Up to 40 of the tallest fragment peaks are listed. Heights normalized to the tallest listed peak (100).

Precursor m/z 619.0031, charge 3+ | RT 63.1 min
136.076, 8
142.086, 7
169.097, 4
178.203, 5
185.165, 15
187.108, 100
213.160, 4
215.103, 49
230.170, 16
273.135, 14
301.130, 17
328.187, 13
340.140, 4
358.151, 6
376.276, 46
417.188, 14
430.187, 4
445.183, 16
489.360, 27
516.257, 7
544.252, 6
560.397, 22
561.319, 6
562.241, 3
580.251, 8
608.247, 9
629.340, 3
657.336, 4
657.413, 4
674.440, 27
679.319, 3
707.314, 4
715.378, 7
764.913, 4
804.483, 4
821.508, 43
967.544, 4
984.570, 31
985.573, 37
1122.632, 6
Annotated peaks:
376.276: y1 +K(+229.16)
489.360: y2 +L
560.397: y3 +A
674.440: y4 +N
821.508: y5 +F
984.570: y6 +Y
561.319: y7^2 +H
215.103: b2 +DV
328.187: b3 +L
657.413: y4-NH3
804.483: y5-NH3
967.544: y6-NH3
187.108: a2
185.165: internal VL-CO
213.160: internal VL
273.135: internal YH-CO
301.130: internal YH
358.151: internal GYH
445.183: internal SGYH
562.241: internal HYFN
136.076: immonium Y
230.170: whole tag
985.573: y6 13C
Top hit: DVLVSGYHYFNALK(+229.16)
Probability correct: 0.99
Mods: a TMT 6/10/11-plex tag on K14
Calculated monoisotopic mass: 1853.9879 Da
Precursor mass error: -0.2 ppm
Share of listed intensity explained: 84%
Bond coverage: 9 of 13
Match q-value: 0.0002
From protein: Sulfotransferase 2A8 (Sult2a8, Q8BGL3)
Protein's organism: Mus musculus

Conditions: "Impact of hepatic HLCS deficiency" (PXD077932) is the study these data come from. This sample is of Mus musculus origin. Experimental condition: run type: fraction series; material: liver; genotype: Hlcs floxed; time: 24 h fasted; tmt mix: eGFP-injected control and iCre-injected Hlcs liver knockout; fraction: 6. The proteins were cleaved with trypsin. Precursors were fragmented using HCD; instrument: Orbitrap Fusion Lumos.